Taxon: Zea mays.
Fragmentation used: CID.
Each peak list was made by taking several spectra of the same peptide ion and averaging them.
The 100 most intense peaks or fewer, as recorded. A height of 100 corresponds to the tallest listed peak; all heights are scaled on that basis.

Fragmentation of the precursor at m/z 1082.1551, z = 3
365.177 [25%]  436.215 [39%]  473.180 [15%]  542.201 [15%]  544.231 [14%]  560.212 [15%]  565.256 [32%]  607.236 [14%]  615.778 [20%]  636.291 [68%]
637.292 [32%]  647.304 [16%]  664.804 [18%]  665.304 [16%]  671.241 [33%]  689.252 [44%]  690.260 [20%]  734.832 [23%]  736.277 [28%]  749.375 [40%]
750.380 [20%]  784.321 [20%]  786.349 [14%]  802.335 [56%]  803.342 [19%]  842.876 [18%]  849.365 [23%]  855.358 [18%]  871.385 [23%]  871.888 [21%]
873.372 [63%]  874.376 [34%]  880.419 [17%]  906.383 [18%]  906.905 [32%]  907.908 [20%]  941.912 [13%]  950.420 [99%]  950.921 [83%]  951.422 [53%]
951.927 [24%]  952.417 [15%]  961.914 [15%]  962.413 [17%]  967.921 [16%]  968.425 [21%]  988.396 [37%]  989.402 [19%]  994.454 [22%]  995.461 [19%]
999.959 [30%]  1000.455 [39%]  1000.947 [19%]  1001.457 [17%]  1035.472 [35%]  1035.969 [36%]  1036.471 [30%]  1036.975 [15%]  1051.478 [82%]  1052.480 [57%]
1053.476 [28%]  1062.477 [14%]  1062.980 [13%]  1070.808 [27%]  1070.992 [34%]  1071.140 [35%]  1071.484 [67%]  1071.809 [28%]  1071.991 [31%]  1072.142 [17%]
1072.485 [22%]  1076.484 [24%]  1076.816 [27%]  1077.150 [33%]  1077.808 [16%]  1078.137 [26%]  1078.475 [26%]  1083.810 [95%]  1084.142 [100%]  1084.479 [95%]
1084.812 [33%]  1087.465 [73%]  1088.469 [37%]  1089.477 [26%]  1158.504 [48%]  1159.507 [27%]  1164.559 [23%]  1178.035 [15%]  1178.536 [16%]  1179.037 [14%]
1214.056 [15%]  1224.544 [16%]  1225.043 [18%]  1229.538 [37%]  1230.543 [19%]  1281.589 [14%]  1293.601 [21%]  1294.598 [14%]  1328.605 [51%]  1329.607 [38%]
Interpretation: EVEDSELADVAAVSAGN[+0.9840]NYEIGNM[+15.9949]IAEAMSK
Confidence: 40%
Other contenders: EVEDSELADVAAVSAGNN[+0.9840]YEIGNM[+15.9949]IAEAMSK (confidence 30%); EVEDSELADVAAVSAGNNYEIGN[+0.9840]M[+15.9949]IAEAMSK (confidence 25%)
The peaks do not settle the modification site.
Fragment assignments (best match): 365.18 y3, 436.22 y4, 565.26 y5, 636.29 y6, 749.38 y7, 473.18 b4, 560.21 b5, 689.25 b6, 802.34 b7, 873.37 b8, 988.40 b9, 1087.47 b10, 1158.50 b11, 1229.54 b12, 1328.61 b13, 906.38 y17-H2O^2+, 542.20 b5-H2O, 671.24 b6-H2O, 784.32 b7-H2O, 855.36 b8-H2O, 637.29 y6 isotope, 690.26 b6 isotope, 750.38 y7 isotope, 803.34 b7 isotope, 874.38 b8 isotope, 989.40 b9 isotope, 1088.47 b10 isotope, 1089.48 b10 2nd isotope, 1159.51 b11 isotope, 1230.54 b12 isotope, 1329.61 b13 isotope